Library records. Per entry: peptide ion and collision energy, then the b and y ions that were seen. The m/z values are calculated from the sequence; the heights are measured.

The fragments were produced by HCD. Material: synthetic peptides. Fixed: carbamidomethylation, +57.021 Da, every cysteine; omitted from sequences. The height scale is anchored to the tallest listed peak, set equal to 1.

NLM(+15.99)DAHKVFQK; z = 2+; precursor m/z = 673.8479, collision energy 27
147.1128   0.75 (y1+); 228.1343   0.65 (b2+); 275.1714   0.64 (y2+); 422.2398   0.77 (y3+); 521.3082   0.38 (y4+);
560.2844   0.92 (y9++); 600.7952   0.87 (b10++); 616.8264   0.46 (y10++); 786.4621   0.44 (y6+); 857.4992   0.49 (y7+);
925.4560   0.84 (b8+); 972.5261   0.63 (y8+); 1072.5244   0.49 (b9+); 1119.5615   1.00 (y9+); 1200.5830   0.56 (b10+)

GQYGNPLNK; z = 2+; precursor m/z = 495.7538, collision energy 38
147.1128   0.14 (y1+); 186.0873   0.76 (b2+); 236.1499   0.01 (y4++); 261.1557   0.64 (y2+); 349.1506   0.04 (b3+);
374.2398   0.10 (y3+); 471.2926   1.00 (y4+); 585.3355   0.10 (y5+); 642.3569   0.35 (y6+); 805.4203   0.36 (y7+)

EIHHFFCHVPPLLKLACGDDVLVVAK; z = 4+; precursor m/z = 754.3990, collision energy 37
147.1128   0.71 (y1+); 218.1499   0.71 (y2+); 317.2183   0.80 (y3+); 380.1928   0.56 (b3+); 416.2867   0.53 (y4+);
517.2518   0.25 (b4+); 554.7427   0.74 (b8++); 664.3202   0.37 (b5+); 811.3886   0.47 (b6+); 904.5211   0.57 (y17++);
971.4193   1.00 (b7+); 1108.4781   0.53 (b8+); 1146.5823   0.33 (y11+); 1207.5465   0.52 (b9+)

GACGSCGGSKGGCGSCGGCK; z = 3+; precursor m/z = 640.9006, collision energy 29
129.0659   0.07 (b2+); 147.1128   0.02 (y1+); 289.0965   0.14 (b3+); 307.1435   0.02 (y2+); 421.1864   0.03 (y4+);
433.1500   0.03 (b5+); 443.1542   0.02 (y8++); 500.1757   0.01 (y10++); 564.2231   0.02 (y11++); 581.2170   0.04 (y5+);
607.7392   0.04 (y12++); 636.2499   0.13 (y13++); 664.7606   0.35 (y14++); 668.2491   0.03 (y6+); 725.2705   0.09 (y7+);
744.7760   0.36 (y15++); 779.2685   0.02 (b17++); 788.2920   0.32 (y16++); 816.8027   1.00 (y17++); 885.3011   0.01 (y8+);
887.7946   0.03 (b19++); 896.8181   0.36 (y18++); 942.3226   0.04 (y9+); 999.3441   0.11 (y10+); 1127.4391   0.02 (y11+)

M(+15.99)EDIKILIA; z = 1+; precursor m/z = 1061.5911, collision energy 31
277.0853   0.29 (b2+); 392.1122   1.00 (b3+); 505.1963   0.69 (b4+); 557.4021   0.14 (y5+); 633.2913   0.23 (b5+);
746.3753   0.80 (b6+); 859.4594   0.57 (b7+); 972.5435   0.23 (b8+)

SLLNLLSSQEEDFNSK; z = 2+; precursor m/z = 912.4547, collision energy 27
201.1234   0.17 (b2+); 314.2074   0.08 (b3+); 348.1878   0.11 (y3+); 428.2504   0.20 (b4+); 495.2562   0.08 (y4+);
541.3344   0.25 (b5+); 610.2831   0.07 (y5+); 654.4185   0.10 (b6+); 739.3257   0.09 (y6+); 868.3683   0.11 (y7+);
996.4269   0.09 (y8+); 1083.4589   0.62 (y9+); 1170.4910   1.00 (y10+); 1283.5750   0.50 (y11+); 1396.6591   0.18 (y12+);
1510.7020   0.13 (y13+); 1623.7860   0.05 (y14+)

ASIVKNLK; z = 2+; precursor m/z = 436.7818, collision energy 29
147.1128   0.54 (y1+); 159.0764   0.23 (b2+); 260.1969   0.07 (y2+); 272.1605   0.13 (b3+); 301.2052   0.09 (y5++);
357.7473   0.36 (y6++); 371.2289   0.08 (b4+); 374.2398   0.32 (y3+); 401.2633   0.56 (y7++); 502.3347   0.50 (y4+);
601.4032   1.00 (y5+); 613.3668   0.06 (b6+); 714.4872   0.31 (y6+); 726.4509   0.08 (b7+); 801.5193   0.12 (y7+)